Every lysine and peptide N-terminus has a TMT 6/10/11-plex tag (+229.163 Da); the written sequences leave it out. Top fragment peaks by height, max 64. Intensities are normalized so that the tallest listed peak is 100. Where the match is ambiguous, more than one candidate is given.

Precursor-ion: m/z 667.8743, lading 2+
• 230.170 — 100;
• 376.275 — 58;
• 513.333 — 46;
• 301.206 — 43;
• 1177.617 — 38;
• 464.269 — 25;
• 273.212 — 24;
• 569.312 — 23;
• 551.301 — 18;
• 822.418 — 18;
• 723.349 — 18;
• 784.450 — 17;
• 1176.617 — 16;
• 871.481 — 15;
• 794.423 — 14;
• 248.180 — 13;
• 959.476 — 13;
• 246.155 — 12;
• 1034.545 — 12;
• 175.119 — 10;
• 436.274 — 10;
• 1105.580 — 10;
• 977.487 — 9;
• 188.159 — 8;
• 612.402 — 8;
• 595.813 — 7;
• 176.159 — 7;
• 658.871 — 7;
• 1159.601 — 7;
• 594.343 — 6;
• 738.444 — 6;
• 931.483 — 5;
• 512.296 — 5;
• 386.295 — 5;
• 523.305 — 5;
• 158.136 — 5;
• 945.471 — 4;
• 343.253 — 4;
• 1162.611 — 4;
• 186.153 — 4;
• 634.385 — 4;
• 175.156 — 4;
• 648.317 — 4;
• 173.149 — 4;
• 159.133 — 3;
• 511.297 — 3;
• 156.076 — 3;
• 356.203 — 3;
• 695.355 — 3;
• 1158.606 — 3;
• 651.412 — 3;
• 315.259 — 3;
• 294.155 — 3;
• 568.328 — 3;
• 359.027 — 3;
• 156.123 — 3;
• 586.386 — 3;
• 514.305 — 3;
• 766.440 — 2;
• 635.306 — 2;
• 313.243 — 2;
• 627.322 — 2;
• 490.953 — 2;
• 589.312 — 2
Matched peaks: whole tag at 230.170; a1 at 273.212; internal GVH at 294.155; b1 at 301.206; y1 at 376.275; a2 at 436.274; b2 at 464.269; y2 at 513.333; a3 at 523.305; b3 at 551.301; y3 at 612.402; b4-H2O at 648.317; y4-H2O at 651.412; parent-H2O 2+ at 658.871; a5 at 695.355; b5 at 723.349; y5-H2O at 766.440; y5 at 784.450; a6 at 794.423; b6 at 822.418; y6 at 871.481; a7 at 931.483; b7 at 959.476; y7 at 1034.545
Possible identities:
1) AYSDGVHK [99%]
Molecular formula: C54[13C]8H97N13[15N]2O17; Theoretical neutral mass: 1333.7396 Da; Mass error: -4.2 ppm; Matched intensity: 65%; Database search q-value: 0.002; Neutral mass: 1333.734 Da; Order not shown by the fragments: D4-G5

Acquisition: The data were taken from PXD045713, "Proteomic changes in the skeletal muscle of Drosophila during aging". The sample analysed here came from Drosophila melanogaster. The sample: run type: fraction series; strain: w1118; material: thorax (skeletal muscle), male; mixed conditions: age 1 week and 8 weeks; fraction: 1. Protease used: trypsin. Data were collected with HCD fragmentation on Orbitrap Fusion.